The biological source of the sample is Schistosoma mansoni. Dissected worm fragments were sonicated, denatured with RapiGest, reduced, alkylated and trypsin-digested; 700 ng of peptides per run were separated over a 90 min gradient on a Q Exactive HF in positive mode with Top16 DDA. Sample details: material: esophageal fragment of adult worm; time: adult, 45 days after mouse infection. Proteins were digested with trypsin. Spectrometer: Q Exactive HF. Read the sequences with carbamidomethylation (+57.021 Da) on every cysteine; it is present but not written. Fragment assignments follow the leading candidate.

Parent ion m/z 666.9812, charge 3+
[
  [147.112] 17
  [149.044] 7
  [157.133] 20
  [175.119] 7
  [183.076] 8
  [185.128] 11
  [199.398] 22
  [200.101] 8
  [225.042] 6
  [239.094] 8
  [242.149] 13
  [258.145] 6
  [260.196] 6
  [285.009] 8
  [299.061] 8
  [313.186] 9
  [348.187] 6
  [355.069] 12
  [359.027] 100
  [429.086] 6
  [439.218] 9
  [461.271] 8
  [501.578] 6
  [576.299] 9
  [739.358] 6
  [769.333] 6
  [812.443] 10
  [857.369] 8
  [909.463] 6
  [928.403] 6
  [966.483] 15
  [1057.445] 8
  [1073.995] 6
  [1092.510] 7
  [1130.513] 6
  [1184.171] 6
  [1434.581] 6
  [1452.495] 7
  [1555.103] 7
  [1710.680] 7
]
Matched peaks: [(147.11, "y1"), (439.22, "y3"), (769.33, "y6"), (185.13, "b2"), (313.19, "b3"), (812.44, "b7"), (258.15, "y2-H2O"), (157.13, "a2")]
Peptide: IAQIKEEMEASNSEYEK [90%]
PTMs: none
Elemental formula: C84H135N21O33S
Monoisotopic mass: 1997.9252 Da
Mass error: -1.7 ppm
Matched intensity: 20%
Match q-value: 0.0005
Residues whose order the peaks leave open: I1-A2, I4-E7, M8-S11, N12-E14, Y15-E16